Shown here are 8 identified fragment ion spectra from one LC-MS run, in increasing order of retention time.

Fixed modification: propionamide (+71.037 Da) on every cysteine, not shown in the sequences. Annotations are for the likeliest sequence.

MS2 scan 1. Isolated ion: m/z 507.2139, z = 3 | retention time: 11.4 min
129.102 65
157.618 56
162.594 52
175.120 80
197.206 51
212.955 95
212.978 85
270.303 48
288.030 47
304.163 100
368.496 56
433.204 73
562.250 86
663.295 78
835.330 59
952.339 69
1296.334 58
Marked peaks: 175.120 y1, 304.163 y2, 433.204 y3, 562.250 y4, 663.295 y5, 835.330 y7
Peptide call: KHNMCGDTEEER
Posterior probability: 99%
Theoretical neutral mass: 1518.6191 Da | Error: +0.5 ppm | Intensity explained: 41% | Cleavages seen: 6 of 11

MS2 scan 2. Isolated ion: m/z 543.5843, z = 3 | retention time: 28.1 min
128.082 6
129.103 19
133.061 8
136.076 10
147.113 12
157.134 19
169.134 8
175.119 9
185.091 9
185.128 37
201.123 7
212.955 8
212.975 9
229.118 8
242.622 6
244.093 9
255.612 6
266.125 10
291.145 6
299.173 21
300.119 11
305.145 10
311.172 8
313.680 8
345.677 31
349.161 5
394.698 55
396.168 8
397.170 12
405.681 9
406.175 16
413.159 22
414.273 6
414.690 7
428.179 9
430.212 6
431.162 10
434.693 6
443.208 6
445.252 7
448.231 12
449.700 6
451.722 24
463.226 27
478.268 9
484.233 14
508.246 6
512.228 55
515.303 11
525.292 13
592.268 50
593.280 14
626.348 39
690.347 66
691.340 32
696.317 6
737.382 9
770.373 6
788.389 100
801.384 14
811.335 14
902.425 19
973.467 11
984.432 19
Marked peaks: 129.103 y1-H2O, 147.113 y1, 266.125 b3, 300.119 internal-PSD, 305.145 b6 2+, 313.680 y6-CH4SO 2+, 345.677 y6 2+, 349.161 b4-CH4SO, 397.170 b8-H2O 2+, 406.175 b8 2+, 413.159 b4, 414.273 y4-CH4SO, 428.179 internal-PSDQ, 431.162 internal-PDM[Oxidation]A, 448.231 b5-CH4SO, 478.268 y4, 484.233 a5, 512.228 b5, 626.348 y6-CH4SO, 690.347 y6, 696.317 b7, 801.384 y7-NH3, 811.335 b8
Peptide call: AGHM[Oxidation]VPSDQPDM[Oxidation]ALK
Posterior probability: 99%
Theoretical neutral mass: 1627.7334 Da | Error: -1.4 ppm | Intensity explained: 39% | Cleavages seen: 9 of 14
Looks chimeric with: IANPVEGSSGR (2+), giving 175.119 y1, 185.128 b2, 299.173 b3, 463.226 y5, 592.268 y6, 691.340 y7, 788.389 y8, 902.425 y9, 973.467 y10

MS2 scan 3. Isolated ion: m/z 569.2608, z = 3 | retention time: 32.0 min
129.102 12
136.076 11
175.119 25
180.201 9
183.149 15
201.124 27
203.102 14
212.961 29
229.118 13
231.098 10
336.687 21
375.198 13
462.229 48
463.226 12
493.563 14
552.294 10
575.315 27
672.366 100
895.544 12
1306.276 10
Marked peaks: 175.119 y1, 201.124 a2, 203.102 internal-ET-CO, 229.118 b2, 231.098 internal-ET, 336.687 y6 2+, 375.198 y3, 462.229 y4, 575.315 y5, 672.366 y6
Peptide call: VETEM[Oxidation]AGGNEPLSAER
Posterior probability: 90%
Theoretical neutral mass: 1704.7625 Da | Error: -1.1 ppm | Intensity explained: 69% | Cleavages seen: 6 of 15

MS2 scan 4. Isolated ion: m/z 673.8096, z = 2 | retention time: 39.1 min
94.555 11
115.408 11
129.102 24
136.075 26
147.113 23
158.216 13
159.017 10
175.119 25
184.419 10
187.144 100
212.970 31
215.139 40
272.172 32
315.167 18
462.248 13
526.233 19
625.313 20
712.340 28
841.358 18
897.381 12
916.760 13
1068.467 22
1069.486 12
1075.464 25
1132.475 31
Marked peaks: 136.075 imm. Y, 175.119 y1, 187.144 a2, 215.139 b2, 462.248 y3, 625.313 y4, 712.340 y5, 1132.475 y9
Peptide call: TLSGM[Oxidation]ESYCIR
Posterior probability: 99%
Theoretical neutral mass: 1345.6006 Da | Error: +3.0 ppm | Intensity explained: 48% | Cleavages seen: 5 of 10

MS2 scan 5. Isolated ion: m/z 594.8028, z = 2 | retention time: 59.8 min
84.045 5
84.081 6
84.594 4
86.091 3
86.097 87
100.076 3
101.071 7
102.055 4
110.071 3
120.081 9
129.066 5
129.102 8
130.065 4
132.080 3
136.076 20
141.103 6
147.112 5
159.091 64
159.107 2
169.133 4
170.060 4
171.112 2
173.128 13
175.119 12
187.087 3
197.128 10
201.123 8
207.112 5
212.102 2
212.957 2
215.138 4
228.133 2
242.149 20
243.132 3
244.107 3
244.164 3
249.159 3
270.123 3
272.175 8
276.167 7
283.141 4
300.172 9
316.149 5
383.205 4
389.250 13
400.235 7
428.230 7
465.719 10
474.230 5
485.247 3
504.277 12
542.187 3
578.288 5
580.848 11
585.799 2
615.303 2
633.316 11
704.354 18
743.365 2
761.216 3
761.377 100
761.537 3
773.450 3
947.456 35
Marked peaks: 84.045 imm. E-H2O, 86.097 imm. L/I, 101.071 a2, 102.055 imm. E, 129.066 b2, 159.091 imm. W, 175.119 y1, 197.128 internal-IT-H2O, 215.138 internal-IT, 242.149 b3, 244.107 internal-WG, 272.175 internal-LW-CO, 276.167 y2, 300.172 internal-LW, 389.250 y3, 400.235 a4, 428.230 b4, 465.719 y8-NH3 2+, 474.230 y8 2+, 485.247 b5, 504.277 y4, 585.799 parent-H2O 2+, 615.303 y5-H2O, 633.316 y5, 704.354 y6, 743.365 y7-H2O, 761.377 y7, 947.456 y8
Peptide call: GALWGAEDITR
Posterior probability: 99%
Theoretical neutral mass: 1187.5935 Da | Error: -2.1 ppm | Intensity explained: 73% | Cleavages seen: 9 of 10

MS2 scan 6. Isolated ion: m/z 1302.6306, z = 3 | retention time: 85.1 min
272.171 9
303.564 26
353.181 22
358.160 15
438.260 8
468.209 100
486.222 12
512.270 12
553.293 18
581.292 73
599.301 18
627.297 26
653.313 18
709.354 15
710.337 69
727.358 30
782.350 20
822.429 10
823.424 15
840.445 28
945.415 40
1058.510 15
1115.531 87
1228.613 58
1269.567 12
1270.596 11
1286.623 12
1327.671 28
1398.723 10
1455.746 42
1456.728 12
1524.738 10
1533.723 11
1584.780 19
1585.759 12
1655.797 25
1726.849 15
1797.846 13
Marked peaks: 353.181 b3-NH3, 358.160 internal-DLE, 468.209 b4-NH3, 486.222 internal-QDLE, 512.270 internal-PSVEV, 581.292 b5-NH3, 627.297 internal-PSVEVD, 653.313 y5, 709.354 b6-H2O, 710.337 b6-NH3, 727.358 b6, 782.350 y6, 822.429 b7-H2O, 823.424 b7-NH3, 840.445 b7, 945.415 y7, 1058.510 y8, 1115.531 y9, 1228.613 y10, 1269.567 y24-NH3 2+, 1327.671 y11, 1398.723 y12, 1455.746 y13, 1524.738 y29-H2O 2+, 1533.723 y29 2+, 1584.780 y14, 1655.797 y15, 1726.849 y16
Peptide call: QIQDLEIPSVEVDPCGDAQAAAEGAVLGLYEYDDLK
Posterior probability: 90%
Theoretical neutral mass: 3904.8564 Da | Error: +3.5 ppm | Intensity explained: 86% | Cleavages seen: 14 of 35

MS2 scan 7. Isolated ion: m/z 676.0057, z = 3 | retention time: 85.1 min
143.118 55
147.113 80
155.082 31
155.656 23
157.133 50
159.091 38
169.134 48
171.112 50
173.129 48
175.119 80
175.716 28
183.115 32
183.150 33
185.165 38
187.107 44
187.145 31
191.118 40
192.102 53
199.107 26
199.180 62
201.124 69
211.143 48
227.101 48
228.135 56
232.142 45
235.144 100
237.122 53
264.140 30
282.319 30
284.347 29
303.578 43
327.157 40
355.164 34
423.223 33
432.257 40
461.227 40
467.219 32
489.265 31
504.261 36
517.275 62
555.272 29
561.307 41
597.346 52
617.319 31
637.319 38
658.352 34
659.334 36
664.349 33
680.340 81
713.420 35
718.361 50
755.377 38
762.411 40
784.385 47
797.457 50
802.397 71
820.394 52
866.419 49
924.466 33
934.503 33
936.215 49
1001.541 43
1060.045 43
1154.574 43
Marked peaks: 147.113 y1, 423.223 y3, 461.227 y7 2+, 637.319 y5, 718.361 y13 2+, 784.385 y6, 802.397 b15 2+, 820.394 b8
Peptide call: GRDVYTAGIATHFVDFEK
Posterior probability: 90%
Theoretical neutral mass: 2024.9956 Da | Error: -0.2 ppm | Intensity explained: 15% | Cleavages seen: 7 of 17

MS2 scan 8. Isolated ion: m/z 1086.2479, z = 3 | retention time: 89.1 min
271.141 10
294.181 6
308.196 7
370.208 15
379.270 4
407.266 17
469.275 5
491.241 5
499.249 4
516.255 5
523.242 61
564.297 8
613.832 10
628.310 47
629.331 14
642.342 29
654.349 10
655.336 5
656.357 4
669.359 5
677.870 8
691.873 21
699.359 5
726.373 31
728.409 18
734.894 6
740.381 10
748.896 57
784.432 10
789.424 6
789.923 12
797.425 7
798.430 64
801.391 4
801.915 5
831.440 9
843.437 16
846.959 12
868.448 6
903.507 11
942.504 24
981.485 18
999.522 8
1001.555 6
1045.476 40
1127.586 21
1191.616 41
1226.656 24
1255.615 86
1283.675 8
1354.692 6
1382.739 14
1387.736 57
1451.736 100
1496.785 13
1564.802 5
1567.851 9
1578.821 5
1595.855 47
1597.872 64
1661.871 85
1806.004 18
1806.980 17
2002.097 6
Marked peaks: 271.141 internal-GVN, 294.181 internal-PVP, 308.196 internal-PIP, 370.208 internal-VGVN, 407.266 internal-VPIP, 491.241 y9-CH4SO 2+, 516.255 b4, 523.242 y9 2+, 564.297 b10 2+, 613.832 b11 2+, 628.310 y11 2+, 642.342 b12 2+, 691.873 b13 2+, 726.373 y13 2+, 728.409 b6, 740.381 b14-NH3 2+, 748.896 b14 2+, 789.424 b15-H2O 2+, 789.923 b15-NH3 2+, 798.430 b15 2+, 801.391 y7, 831.440 y15 2+, 843.437 b7, 846.959 b16 2+, 903.507 b17 2+, 942.504 b8, 981.485 y9-CH4SO, 999.522 b9, 1001.555 b19 2+, 1045.476 y9, 1127.586 b10, 1191.616 y11-CH4SO, 1226.656 b11, 1255.615 y11, 1283.675 b12, 1354.692 y12, 1382.739 b13, 1387.736 y13-CH4SO, 1451.736 y13, 1496.785 b14, 1564.802 y14, 1567.851 a15, 1578.821 b15-NH3, 1595.855 b15, 1597.872 y15-CH4SO, 1661.871 y15, 1806.004 b17, 2002.097 b19
Peptide call: KYSHLVDVGQVGVNVPIPVPLPM[Oxidation]FSFTGSR
Posterior probability: 98%
Theoretical neutral mass: 3255.7114 Da | Error: +3.2 ppm | Intensity explained: 91% | Cleavages seen: 17 of 29

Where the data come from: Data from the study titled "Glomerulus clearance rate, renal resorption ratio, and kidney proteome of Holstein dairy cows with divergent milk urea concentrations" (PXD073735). Organism(s): Bos taurus. Sample conditions: strain: German Holstein; material: kidney cortex and medulla; medium: total mixed ration, 15% crude protein. The sample was digested using trypsin. The instrument used was Q Exactive HF.